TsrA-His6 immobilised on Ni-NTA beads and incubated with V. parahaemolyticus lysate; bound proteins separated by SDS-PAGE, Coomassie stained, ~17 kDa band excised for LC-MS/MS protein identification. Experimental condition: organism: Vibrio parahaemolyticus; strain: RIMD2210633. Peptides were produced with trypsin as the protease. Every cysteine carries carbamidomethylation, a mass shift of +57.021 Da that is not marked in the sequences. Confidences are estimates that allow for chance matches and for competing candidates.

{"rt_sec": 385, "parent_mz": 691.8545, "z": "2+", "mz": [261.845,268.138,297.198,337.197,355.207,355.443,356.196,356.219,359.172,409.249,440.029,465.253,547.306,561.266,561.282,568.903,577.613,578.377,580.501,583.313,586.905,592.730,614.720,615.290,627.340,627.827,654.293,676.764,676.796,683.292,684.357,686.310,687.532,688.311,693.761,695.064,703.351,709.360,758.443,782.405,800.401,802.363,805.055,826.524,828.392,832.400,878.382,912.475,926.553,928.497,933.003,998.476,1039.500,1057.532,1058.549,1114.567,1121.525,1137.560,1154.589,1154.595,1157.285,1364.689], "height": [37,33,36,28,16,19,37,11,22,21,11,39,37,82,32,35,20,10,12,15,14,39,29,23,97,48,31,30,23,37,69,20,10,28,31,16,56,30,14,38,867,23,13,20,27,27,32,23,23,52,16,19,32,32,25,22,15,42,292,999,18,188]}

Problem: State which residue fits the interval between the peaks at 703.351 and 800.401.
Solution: The residue matching the gap of 97.050 is proline (P), residue mass 97.053.

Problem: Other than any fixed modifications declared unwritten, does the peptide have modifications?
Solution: None to report.

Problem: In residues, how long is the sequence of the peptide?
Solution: Peptide length = 13 residues.

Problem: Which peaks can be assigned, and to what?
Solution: y3-NH3 = 359.172; y5 = 561.282; b5 = 583.313; y6-NH3 = 615.290; y12²⁺ = 627.340; y7-NH3 = 686.310; y7 = 703.351; y8-H2O = 782.405; y8 = 800.401; y9 = 928.497; y10 = 1057.532; y11-NH3 = 1137.560; y11 = 1154.589

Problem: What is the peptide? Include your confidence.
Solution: EVPEKPAANASNR - confident

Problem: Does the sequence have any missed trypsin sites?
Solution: It has none.

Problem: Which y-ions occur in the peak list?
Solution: y5, y7, y8, y9, y10, y11 and y12.

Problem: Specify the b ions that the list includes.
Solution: b5.